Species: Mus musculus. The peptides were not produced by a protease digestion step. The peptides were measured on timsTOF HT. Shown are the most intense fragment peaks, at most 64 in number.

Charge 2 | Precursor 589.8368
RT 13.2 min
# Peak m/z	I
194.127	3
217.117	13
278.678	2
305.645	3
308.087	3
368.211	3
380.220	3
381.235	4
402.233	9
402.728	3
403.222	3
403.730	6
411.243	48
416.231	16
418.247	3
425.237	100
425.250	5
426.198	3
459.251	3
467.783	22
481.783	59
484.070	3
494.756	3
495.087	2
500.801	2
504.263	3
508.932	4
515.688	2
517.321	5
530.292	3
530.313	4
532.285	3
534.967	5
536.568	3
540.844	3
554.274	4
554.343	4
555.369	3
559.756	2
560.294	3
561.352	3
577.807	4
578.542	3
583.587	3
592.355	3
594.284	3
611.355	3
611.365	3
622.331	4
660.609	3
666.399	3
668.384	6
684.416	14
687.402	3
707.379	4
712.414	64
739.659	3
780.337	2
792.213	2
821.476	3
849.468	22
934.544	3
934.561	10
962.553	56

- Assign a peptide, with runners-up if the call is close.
  VRAGAVGTHLPT
Conf.: almost certain

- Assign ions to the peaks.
  y2 217.117; b6 554.343; b7 611.365; b8 712.414; b9 849.468; b9^2 425.237; b10 962.553; b10^2 481.783; b11^2 530.313; b9-H2O^2 416.231; a8 684.416; a9 821.476; a10 934.561

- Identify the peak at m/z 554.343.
  That peak, m/z 554.343, is b6: the first 6 residues (VRAGAV), charge 1+.

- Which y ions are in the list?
  y2.